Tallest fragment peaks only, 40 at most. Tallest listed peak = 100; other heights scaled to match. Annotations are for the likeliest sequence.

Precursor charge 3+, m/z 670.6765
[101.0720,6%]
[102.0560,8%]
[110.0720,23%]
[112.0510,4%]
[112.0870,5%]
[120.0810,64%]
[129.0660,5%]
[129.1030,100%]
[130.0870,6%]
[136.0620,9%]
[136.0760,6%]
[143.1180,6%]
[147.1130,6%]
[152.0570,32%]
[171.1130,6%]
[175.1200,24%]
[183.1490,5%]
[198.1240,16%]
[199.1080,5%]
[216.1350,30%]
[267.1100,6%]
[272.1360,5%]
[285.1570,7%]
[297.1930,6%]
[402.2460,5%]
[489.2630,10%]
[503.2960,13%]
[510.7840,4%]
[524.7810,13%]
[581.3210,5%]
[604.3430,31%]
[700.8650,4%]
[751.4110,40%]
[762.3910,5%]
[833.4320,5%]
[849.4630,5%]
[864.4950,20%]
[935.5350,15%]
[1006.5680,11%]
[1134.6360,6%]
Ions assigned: 120.08 F immonium, 751.41 y6, 604.34 y5, 216.14 b2, 175.12 y1, 110.07 H immonium, 864.50 y7, 198.12 b2-H2O, 935.54 y8, 503.30 y4, 524.78 b10-H3PO4 2+, 1006.57 y9, 489.26 b9-H3PO4 2+, 102.06 E immonium, 285.16 b3-H3PO4, 101.07 Q immonium, 1134.64 y10, 267.11 int HE, 272.14 y2-NH3, 581.32 b11-H3PO4 2+, 199.11 b2-NH3, 402.25 y3, 112.09 R-NH3 immonium, 700.87 y12 2+
Best match: SKS(+79.97)KVHEQAALFTTLNR
Confidence in the match: 0.75
Alternative assignments: S(+79.97)KSKVHEQAALFTTLNR - 0.25
Positional isomers that this scan does not fully resolve.
Source protein: DUF4045 domain-containing protein (NCU00219, Q7RXK8)
Measured neutral mass: 2009.008 Da

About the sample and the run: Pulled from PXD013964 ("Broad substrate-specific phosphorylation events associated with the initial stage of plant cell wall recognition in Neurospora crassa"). Material from Neurospora crassa was analysed. Conditions of this sample: strain: FGSC 2489; genotype: wild type; medium: Vogel's salts, pre-grown on 2% sucrose; treatment: D-galacturonic acid + L-rhamnose; dose: 1 mM each; time: 2 minute; extract: IMAC phosphopeptide enrichment. The protease used was trypsin. Tandem mass spectra were obtained on Q Exactive.